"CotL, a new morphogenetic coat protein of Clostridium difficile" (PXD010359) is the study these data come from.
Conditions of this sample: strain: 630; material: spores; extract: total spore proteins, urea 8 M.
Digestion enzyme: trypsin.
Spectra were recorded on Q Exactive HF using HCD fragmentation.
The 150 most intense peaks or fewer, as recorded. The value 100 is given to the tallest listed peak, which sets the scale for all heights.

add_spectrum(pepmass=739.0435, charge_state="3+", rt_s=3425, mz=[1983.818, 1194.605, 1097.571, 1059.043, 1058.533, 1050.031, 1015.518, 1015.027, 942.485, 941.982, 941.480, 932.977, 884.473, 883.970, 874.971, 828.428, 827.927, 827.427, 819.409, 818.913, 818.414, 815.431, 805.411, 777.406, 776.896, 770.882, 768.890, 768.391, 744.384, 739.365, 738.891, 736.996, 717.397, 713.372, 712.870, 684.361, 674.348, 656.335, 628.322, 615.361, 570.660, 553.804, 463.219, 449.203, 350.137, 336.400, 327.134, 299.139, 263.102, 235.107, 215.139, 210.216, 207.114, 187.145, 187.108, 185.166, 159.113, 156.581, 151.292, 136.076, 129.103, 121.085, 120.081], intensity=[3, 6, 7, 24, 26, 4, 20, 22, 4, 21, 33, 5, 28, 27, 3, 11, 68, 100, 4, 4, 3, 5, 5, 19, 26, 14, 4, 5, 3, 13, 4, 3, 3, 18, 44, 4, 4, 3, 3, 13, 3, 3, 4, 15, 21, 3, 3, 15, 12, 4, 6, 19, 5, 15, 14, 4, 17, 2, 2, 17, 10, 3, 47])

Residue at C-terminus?
Leucine or isoleucine (L/I)

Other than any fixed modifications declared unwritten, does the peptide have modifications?
Negative.

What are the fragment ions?
615.361 [y5]; 815.431 [y7 +AE]; 1097.571 [y10 +GPQ]; 684.361 [y12 2+ +NR]; 712.870 [y13 2+ +G]; 776.896 [y14 2+ +Q]; 827.427 [y15 2+ +T]; 883.970 [y16 2+ +I]; 941.480 [y17 2+ +D]; 1015.027 [y18 2+ +F]; 1058.533 [y19 2+ +S]; 187.108 [b2 +VS]; 449.203 [b4 +FD]; 768.391 [y14-NH3 2+]; 818.414 [y15-H2O 2+]; 874.971 [y16-H2O 2+]; 932.977 [y17-NH3 2+]; 1050.031 [y19-NH3 2+]; 159.113 [a2]; 187.145 [internal IT-CO]; 207.114 [internal SF-CO]; 215.139 [internal IT]; 235.107 [internal SF]; 263.102 [internal FD]; 350.137 [internal SFD]; 463.219 [internal SFDI]; 120.081 [Imm-F]; 121.085 [Imm-F M+1]; 713.372 [y13 2+ M+1]; 768.890 [y14-NH3 2+ M+1]; 818.913 [y15-H2O 2+ M+1]; 819.409 [y15-H2O 2+ M+2]; 827.927 [y15 2+ M+1]; 828.428 [y15 2+ M+2]; 884.473 [y16 2+ M+1]; 941.982 [y17 2+ M+1]; 942.485 [y17 2+ M+2]; 1059.043 [y19 2+ M+1]

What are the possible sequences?
VSFDITQGNRGPQAENVNRI, firm

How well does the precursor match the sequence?
Theory gives m/z 739.0453; the error is then -2.5 ppm.

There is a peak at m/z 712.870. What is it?
The ion y13 2+ accounts for m/z 712.870: the last 13 residues (GNRGPQAENVNRI), charge 2+.

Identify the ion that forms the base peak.
The ion y15 2+ gives the peak at m/z 827.427; it corresponds to the last 15 residues (TQGNRGPQAENVNRI), charge 2+.